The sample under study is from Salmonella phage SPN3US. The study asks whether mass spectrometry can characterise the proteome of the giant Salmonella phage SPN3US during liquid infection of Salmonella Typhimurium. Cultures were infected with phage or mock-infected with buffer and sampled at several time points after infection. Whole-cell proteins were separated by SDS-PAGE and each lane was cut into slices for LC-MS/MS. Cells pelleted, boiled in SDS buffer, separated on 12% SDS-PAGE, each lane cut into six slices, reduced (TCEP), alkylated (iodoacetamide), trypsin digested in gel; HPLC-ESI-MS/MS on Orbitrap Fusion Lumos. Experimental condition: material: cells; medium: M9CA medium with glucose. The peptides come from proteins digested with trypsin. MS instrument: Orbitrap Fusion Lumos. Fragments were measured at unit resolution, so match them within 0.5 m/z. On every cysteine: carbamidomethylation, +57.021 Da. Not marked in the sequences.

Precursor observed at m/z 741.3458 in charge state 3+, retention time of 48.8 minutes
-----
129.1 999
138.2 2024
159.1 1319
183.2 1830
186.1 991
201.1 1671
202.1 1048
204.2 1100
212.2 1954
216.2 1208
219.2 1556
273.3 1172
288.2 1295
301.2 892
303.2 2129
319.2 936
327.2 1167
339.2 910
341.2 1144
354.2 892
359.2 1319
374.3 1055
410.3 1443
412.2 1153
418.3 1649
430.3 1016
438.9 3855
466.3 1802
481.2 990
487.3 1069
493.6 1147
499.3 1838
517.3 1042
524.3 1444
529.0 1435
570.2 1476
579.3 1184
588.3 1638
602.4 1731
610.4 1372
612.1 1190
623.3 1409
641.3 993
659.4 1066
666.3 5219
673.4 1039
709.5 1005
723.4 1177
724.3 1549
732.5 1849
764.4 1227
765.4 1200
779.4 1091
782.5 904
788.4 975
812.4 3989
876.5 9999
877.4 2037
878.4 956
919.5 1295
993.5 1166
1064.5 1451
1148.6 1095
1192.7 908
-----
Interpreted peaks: y8 (876.5) | y6 (666.3) | y8++ (438.9) | y8 isotope (877.4) | b3-H2O (212.2) | b6-H2O (499.3) | y4 (466.3) | b7 (588.3) | b7-H2O (570.2) | b12-H2O++ (529.0) | b2 (159.1) | b4 (359.2) | y5 (579.3) | b4-H2O (341.2) | y2 (204.2) | y11 (1148.6) | y7 (779.4) | b8 (659.4) | b6 (517.3) | y1-H2O (129.1) | b8-H2O (641.3) | y2-H2O (186.1) | b9 (788.4) | y3 (319.2) | y15++ (782.5) | y3-H2O (301.2)
Call: ASAESAAAESQASGQPISLM(ox)DGK
Confidence: 0.98
PTMs: oxidation on M20; Calculated mass: 2221.0169 Da; Matched intensity: 48%; Cleavages seen: 14 of 22; Order not shown by the fragments: A1-S2, A3-E4, S5-A6, S10-A12, S13-Q15, G22-K23